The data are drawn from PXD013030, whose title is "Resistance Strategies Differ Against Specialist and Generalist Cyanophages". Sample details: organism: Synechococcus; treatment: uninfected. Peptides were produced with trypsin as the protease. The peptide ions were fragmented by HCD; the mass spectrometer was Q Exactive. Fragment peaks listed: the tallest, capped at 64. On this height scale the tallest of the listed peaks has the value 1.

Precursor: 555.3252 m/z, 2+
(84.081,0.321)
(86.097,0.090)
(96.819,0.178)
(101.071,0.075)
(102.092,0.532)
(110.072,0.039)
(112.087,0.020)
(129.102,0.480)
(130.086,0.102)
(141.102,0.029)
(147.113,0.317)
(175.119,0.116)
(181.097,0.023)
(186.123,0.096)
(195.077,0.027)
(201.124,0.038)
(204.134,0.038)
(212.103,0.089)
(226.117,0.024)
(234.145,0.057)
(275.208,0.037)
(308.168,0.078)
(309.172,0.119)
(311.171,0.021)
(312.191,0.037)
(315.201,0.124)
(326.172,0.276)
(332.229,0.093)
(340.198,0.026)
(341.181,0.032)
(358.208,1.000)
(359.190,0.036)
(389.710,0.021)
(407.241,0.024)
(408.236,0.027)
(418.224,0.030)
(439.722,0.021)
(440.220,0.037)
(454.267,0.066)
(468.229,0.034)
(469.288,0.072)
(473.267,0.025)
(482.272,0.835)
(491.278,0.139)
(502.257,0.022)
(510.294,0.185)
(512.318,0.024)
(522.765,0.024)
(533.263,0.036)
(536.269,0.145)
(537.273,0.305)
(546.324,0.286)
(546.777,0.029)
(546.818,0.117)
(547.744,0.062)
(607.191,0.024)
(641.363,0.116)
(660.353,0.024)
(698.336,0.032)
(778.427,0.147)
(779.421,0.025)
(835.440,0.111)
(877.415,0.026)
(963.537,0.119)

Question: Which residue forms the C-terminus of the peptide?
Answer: The residue is lysine (K).

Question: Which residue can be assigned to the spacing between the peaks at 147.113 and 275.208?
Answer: Gap 128.095: lysine (K), residue mass 128.095.

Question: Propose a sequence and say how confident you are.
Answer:
- ILREEHGKK: 98%

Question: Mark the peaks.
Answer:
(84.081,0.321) imm(K-NH3)
(86.097,0.090) imm(L/I)
(96.819,0.178) none
(101.071,0.075) none
(102.092,0.532) none
(110.072,0.039) imm(H)
(112.087,0.020) imm(R-NH3)
(129.102,0.480) y1-H2O
(130.086,0.102) y1-NH3
(141.102,0.029) none
(147.113,0.317) y1
(175.119,0.116) none
(181.097,0.023) none
(186.123,0.096) none
(195.077,0.027) none
(201.124,0.038) none
(204.134,0.038) none
(212.103,0.089) none
(226.117,0.024) none
(234.145,0.057) none
(275.208,0.037) y2
(308.168,0.078) none
(309.172,0.119) none
(311.171,0.021) none
(312.191,0.037) none
(315.201,0.124) y3-NH3
(326.172,0.276) none
(332.229,0.093) y3
(340.198,0.026) none
(341.181,0.032) none
(358.208,1.000) none
(359.190,0.036) none
(389.710,0.021) b6²⁺
(407.241,0.024) none
(408.236,0.027) none
(418.224,0.030) b7²⁺
(439.722,0.021) none
(440.220,0.037) none
(454.267,0.066) none
(468.229,0.034) none
(469.288,0.072) y4
(473.267,0.025) b8-H2O²⁺
(482.272,0.835) b8²⁺
(491.278,0.139) none
(502.257,0.022) none
(510.294,0.185) none
(512.318,0.024) b4
(522.765,0.024) none
(533.263,0.036) none
(536.269,0.145) none
(537.273,0.305) none
(546.324,0.286) precursor-H2O²⁺
(546.777,0.029) none
(546.818,0.117) none
(547.744,0.062) none
(607.191,0.024) none
(641.363,0.116) b5
(660.353,0.024) none
(698.336,0.032) none
(778.427,0.147) b6
(779.421,0.025) none
(835.440,0.111) b7
(877.415,0.026) none
(963.537,0.119) b8